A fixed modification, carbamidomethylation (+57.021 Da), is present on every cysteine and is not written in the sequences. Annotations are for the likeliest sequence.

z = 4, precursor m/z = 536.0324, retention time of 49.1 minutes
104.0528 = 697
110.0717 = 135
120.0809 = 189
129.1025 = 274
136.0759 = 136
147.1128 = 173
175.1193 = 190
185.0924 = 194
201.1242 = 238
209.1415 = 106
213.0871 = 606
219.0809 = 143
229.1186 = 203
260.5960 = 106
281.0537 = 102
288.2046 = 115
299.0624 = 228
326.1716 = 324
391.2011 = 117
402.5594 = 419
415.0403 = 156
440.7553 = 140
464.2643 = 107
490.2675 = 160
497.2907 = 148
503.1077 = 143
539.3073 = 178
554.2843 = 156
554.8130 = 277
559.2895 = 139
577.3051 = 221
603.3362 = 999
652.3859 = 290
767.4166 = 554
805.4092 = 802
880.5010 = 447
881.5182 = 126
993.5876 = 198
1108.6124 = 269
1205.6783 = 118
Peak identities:
y10++ 603.3362
b7 805.4092
immonium M 104.0528
internal-PD 213.0871
y6 767.4166
y7 880.5010
y10+++ 402.5594
internal-PDL 326.1716
y5 652.3859
y9++ 554.8130
y9 1108.6124
internal-SI 201.1242
b5 577.3051
internal-ID 229.1186
y8 993.5876
internal-PD-CO 185.0924
y1 175.1193
immonium F 120.0809
y4 539.3073
b4 490.2675
internal-PDLLD 554.2843
y8++ 497.2907
y7++ 440.7553
b5-H2O 559.2895
immonium H 110.0717
y10 1205.6783
b3 391.2011
y2 288.2046
Best hit: KFDVSIDMPDLLDINHLR - secure
Molecular formula: C95H153N25O29S | Cleavages seen: 13 of 17 | Precursor neutral mass: 2140.100 Da

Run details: The specimen is from Homo sapiens. The digestion used trypsin. Tandem mass spectra were obtained by HCD.